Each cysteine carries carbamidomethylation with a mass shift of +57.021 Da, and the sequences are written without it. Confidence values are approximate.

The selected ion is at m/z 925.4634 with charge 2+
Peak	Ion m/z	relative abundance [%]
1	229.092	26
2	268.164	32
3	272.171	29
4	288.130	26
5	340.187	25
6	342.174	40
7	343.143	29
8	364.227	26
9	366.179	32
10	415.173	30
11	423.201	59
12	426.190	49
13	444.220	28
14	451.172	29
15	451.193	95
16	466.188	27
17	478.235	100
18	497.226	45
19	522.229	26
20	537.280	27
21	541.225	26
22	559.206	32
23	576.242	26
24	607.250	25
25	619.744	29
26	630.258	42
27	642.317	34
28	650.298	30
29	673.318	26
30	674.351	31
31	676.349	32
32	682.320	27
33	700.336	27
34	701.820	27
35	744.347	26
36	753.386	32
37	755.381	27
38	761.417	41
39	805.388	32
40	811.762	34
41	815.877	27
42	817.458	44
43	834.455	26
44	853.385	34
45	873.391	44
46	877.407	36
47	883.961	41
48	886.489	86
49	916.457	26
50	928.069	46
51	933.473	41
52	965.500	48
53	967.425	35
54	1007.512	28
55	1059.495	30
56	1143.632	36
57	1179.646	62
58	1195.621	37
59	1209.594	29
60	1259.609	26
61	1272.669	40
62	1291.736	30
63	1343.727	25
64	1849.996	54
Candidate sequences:
1) NNITAQGFQDIAVAMEK | 90%
Modified residues: none
Chemical formula: C79H128N22O27S
Precursor mass error: +4.5 ppm
Share of listed intensity explained: 13%
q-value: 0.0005
Species: Mus musculus
Stretches of unproven order: T4-Q6, G7-D10, I11-V13, A14-K17
Fragment ions: 229.092 = b2 | 342.174 = b3 | 478.235 = y4 | 642.317 = b6 | 682.320 = b7-NH3 | 761.417 = y7 | 916.457 = precursor-H2O²⁺

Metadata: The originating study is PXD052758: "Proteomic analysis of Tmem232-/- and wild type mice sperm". The sample material stems from Mus musculus. The sample: material: sperm from caudal epididymis; time: 8 weeks old; multiplexed genotypes: Tmem232 knockout and wild type. Proteolytic enzyme: trypsin. Mass spectrometer used: timsTOF Pro. Where isotope peaks gave a fragment's charge, it was converted to its singly charged m/z.